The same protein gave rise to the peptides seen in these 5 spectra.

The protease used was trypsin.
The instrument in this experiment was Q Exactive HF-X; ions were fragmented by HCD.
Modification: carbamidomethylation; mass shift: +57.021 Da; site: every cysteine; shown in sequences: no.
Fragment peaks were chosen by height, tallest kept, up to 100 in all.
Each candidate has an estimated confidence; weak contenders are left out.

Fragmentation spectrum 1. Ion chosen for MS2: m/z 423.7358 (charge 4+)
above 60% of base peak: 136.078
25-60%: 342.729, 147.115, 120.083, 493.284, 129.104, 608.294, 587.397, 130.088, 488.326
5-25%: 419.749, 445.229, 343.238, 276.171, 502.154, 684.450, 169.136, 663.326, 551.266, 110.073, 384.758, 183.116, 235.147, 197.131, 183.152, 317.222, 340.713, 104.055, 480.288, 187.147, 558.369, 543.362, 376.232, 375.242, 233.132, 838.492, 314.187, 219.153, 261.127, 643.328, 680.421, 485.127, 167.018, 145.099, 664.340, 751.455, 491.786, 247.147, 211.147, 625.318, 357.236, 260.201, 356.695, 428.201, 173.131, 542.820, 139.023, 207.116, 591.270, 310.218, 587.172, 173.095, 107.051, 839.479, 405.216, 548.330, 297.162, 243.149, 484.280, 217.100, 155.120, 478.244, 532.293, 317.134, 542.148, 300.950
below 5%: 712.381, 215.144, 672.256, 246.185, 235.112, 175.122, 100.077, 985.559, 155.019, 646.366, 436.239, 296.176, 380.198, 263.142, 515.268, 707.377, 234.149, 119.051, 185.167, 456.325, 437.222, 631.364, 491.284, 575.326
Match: KNAMYVFSAHSLPVK
Conf.: confident, 99%
Close rivals: n/a
Fragment matches: 136.08 (imm. Y), 147.12 (y1), 120.08 (imm. F), 493.28 (y9(2+)), 129.10 (y1-18), 608.29 (b5), 130.09 (y1-17), 419.75 (y8(2+)), 445.23 (b4), 343.24 (y3), 169.14 (internal-PV-28), 110.07 (imm. H), 235.15 (internal-YV-28), 197.13 (internal-PV), 183.15 (internal-LP-28), 340.71 (y6(2+)), 104.06 (imm. M), 543.36 (y5), 376.23 (y7(2+)), 838.49 (y8), 314.19 (b3), 219.15 (internal-VF-28), 680.42 (y6), 751.46 (y7), 247.15 (internal-VF), 211.15 (internal-LP), 428.20 (b4-17), 542.82 (y10(2+)), 207.12 (internal-FS-28), 591.27 (b5-17), 310.22 (internal-LPV), 405.22 (internal-VFSA), 297.16 (b3-17), 243.15 (b2), 484.28 (y9-18(2+)), 217.10 (internal-FS-18), 317.13 (internal-NAM), 246.19 (y2), 235.11 (internal-FS), 985.56 (y9), 296.18 (b3-18), 263.14 (internal-YV), 456.33 (y4)

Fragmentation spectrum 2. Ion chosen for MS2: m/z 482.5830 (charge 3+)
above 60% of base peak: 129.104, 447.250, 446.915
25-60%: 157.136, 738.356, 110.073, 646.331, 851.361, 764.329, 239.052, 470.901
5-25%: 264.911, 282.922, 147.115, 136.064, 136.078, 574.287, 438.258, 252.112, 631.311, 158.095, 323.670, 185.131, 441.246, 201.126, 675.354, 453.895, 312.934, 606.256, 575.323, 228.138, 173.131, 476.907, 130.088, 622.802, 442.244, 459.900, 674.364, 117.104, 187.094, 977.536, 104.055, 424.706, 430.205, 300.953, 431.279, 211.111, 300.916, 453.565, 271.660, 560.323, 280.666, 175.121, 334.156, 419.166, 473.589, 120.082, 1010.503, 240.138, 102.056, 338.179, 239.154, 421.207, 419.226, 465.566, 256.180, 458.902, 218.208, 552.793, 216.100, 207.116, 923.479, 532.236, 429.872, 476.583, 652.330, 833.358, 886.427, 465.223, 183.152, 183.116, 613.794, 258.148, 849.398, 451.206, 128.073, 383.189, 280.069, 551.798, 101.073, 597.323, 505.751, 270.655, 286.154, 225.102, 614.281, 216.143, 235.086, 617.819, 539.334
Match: ALNHSFTDEQRK
Conf.: confident, 99%
Close rivals: n/a
Fragment matches: 129.10 (y1-18), 157.14 (a2), 110.07 (imm. H), 147.12 (y1), 574.29 (y9(2+)), 631.31 (y10(2+)), 185.13 (b2), 675.35 (y5), 476.91 (precursor-17(3+)), 130.09 (y1-17), 622.80 (y10-17(2+)), 431.28 (y3), 271.66 (y4-18(2+)), 560.32 (y4), 280.67 (y4(2+)), 120.08 (imm. F), 1010.50 (y8), 102.06 (imm. E), 338.18 (y5(2+)), 421.21 (y10(3+)), 458.90 (y11(3+)), 923.48 (y7), 476.58 (precursor-18(3+)), 652.33 (b6-18), 886.43 (b8), 101.07 (imm. Q), 505.75 (y8(2+)), 216.14 (y3(2+))

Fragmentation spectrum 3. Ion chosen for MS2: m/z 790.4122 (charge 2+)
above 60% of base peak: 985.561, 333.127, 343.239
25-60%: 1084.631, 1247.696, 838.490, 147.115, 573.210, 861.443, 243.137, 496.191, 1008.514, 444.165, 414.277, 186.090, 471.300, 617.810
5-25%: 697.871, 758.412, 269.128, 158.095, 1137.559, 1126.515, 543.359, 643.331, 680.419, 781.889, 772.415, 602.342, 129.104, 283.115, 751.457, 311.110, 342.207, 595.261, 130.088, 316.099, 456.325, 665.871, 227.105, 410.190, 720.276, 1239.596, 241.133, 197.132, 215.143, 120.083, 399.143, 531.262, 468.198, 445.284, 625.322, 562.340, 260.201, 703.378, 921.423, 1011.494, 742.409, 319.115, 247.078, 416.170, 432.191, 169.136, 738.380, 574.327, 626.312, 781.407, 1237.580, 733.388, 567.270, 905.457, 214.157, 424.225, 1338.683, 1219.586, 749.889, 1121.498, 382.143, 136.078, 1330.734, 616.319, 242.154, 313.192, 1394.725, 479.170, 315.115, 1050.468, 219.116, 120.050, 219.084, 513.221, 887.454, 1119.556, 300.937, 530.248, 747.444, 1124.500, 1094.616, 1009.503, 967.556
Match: NAM[+15.9949]YVFSAHSLPVK
Conf.: confident, 99%
Close rivals: n/a
Fragment matches: 985.56 (y9), 333.13 (b3), 343.24 (y3), 1084.63 (y10), 1247.70 (y11), 838.49 (y8), 147.12 (y1), 496.19 (b4), 186.09 (b2), 697.87 (y12(2+)), 758.41 (precursor-64(2+)), 269.13 (b3-64), 158.10 (a2), 543.36 (y5), 680.42 (y6), 129.10 (y1-18), 283.12 (internal-M[+15.9949]Y-28), 751.46 (y7), 311.11 (internal-M[+15.9949]Y), 595.26 (b5), 130.09 (y1-17), 316.10 (b3-17), 456.33 (y4), 665.87 (y12-64(2+)), 197.13 (internal-PV), 120.08 (imm. F), 531.26 (b5-64), 468.20 (a4), 432.19 (b4-64), 169.14 (internal-PV-28), 781.41 (precursor-18(2+)), 1237.58 (b11), 733.39 (y13(2+)), 567.27 (a5), 136.08 (imm. Y), 1330.73 (y12-64), 1394.73 (y12), 479.17 (b4-17), 315.12 (b3-18), 219.08 (internal-AM[+15.9949]), 1124.50 (b10), 967.56 (y9-18)
Likely co-fragmented peptide: IEVLDSNETGVGGYK (2+, m/z 790.91): 243.14 (b2), 342.21 (b3), 424.23 (y4), 1011.49 (y10), 1126.52 (y11), 1239.60 (y12)

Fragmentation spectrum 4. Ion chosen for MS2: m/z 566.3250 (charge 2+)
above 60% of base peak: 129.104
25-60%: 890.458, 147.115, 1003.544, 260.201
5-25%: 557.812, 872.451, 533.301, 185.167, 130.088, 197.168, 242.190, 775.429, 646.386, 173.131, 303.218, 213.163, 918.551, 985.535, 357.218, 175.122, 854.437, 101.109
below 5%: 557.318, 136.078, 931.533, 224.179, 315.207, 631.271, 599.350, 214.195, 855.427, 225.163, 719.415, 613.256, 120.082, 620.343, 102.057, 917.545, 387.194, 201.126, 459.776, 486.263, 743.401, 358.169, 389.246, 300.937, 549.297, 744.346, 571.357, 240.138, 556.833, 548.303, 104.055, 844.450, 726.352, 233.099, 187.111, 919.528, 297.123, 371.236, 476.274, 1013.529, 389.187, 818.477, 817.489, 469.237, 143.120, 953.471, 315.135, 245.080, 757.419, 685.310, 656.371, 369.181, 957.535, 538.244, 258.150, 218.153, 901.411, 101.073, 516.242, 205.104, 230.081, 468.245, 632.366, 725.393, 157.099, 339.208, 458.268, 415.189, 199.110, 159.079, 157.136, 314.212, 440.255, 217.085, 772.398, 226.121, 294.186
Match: KIDEIGSEIK
Conf.: confident, 99%
Close rivals: n/a
Fragment matches: 129.10 (y1-18), 890.46 (y8), 147.12 (y1), 1003.54 (y9), 260.20 (y2), 557.81 (precursor-17(2+)), 872.45 (b8), 533.30 (y5), 130.09 (y1-17), 242.19 (b2), 775.43 (y7), 646.39 (y6), 985.54 (b9), 357.22 (b3), 854.44 (b8-18), 101.11 (a1), 557.32 (precursor-18(2+)), 224.18 (b2-18), 599.35 (b5), 214.20 (a2), 855.43 (b8-17), 225.16 (b2-17), 102.06 (imm. E), 387.19 (internal-EIGS), 486.26 (b4), 743.40 (b7), 389.25 (y3), 571.36 (a5), 844.45 (a8), 371.24 (y3-18), 476.27 (y4), 469.24 (b4-17), 245.08 (internal-DE), 757.42 (y7-18), 656.37 (b6), 957.54 (a9), 258.15 (y5-18(2+)), 725.39 (b7-18), 339.21 (b3-18), 458.27 (y4-18), 415.19 (internal-DEIG), 217.09 (internal-SE)

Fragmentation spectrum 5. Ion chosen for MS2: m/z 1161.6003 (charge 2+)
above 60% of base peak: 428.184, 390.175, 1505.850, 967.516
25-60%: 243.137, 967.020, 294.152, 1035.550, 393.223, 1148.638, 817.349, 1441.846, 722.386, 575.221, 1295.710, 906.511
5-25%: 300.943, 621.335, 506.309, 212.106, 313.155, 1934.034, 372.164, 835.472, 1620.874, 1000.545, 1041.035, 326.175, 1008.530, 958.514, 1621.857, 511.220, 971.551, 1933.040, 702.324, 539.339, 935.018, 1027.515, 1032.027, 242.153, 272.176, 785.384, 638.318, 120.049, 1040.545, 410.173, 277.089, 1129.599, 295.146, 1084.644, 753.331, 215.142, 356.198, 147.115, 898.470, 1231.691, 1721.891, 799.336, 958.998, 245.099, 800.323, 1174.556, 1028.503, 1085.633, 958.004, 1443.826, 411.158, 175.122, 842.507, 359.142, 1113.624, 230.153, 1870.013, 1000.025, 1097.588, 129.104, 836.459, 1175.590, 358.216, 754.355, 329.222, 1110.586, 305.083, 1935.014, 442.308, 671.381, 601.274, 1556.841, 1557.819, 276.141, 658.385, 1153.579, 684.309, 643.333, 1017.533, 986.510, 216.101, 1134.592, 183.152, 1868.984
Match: LEM[+15.9949]PNTDPLFIEALTDIVM[+15.9949]K
Conf.: confident, 99%
Close rivals: n/a
Fragment matches: 428.18 (internal-PNTD), 390.18 (b3), 1505.85 (y13), 967.52 (y17(2+) 13C), 243.14 (b2), 967.02 (y17(2+)), 294.15 (y2), 1035.55 (y9), 393.22 (y3), 1148.64 (y10), 817.35 (b7), 1441.85 (y13-64), 722.39 (y6), 1295.71 (y11), 906.51 (y8), 621.34 (y5), 506.31 (y4), 212.11 (internal-PN), 313.16 (internal-PNT), 1934.03 (y17 13C), 372.16 (b3-18), 835.47 (y7), 1620.87 (y14), 326.18 (b3-64), 1008.53 (y18-64(2+)), 958.51 (y17-17(2+)), 971.55 (y9-64), 1933.04 (y17), 702.32 (b6), 935.02 (y17-64(2+)), 1032.03 (y18-17(2+)), 1040.55 (y18(2+)), 277.09 (internal-EM[+15.9949]), 1129.60 (precursor-64(2+)), 295.15 (internal-PNT-18), 1084.64 (y10-64), 215.14 (a2), 147.12 (y1), 799.34 (b7-18), 245.10 (internal-M[+15.9949]P), 800.32 (b7-17), 1174.56 (b10), 958.00 (y17-18(2+)), 842.51 (y8-64), 359.14 (internal-M[+15.9949]PN), 230.15 (y2-64), 129.10 (y1-18), 358.22 (internal-PLF), 329.22 (y3-64), 442.31 (y4-64), 671.38 (internal-PLFIEA), 601.27 (b5), 276.14 (y2-18), 658.39 (y6-64), 684.31 (b6-18), 1017.53 (y9-18), 216.10 (internal-NT)

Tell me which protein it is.
Coproporphyrin III ferrochelatase (hemH, A0A2X0R689, Brochothrix thermosphacta).

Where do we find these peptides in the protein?
KIDEIGSEIK (130-139), ALNHSFTDEQRK (162-173), KNAMYVFSAHSLPVK (173-187), NAMYVFSAHSLPVK (174-187), LEMPNTDPLFIEALTDIVMK (285-304).

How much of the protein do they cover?
They cover 56 of 310 residues (18%).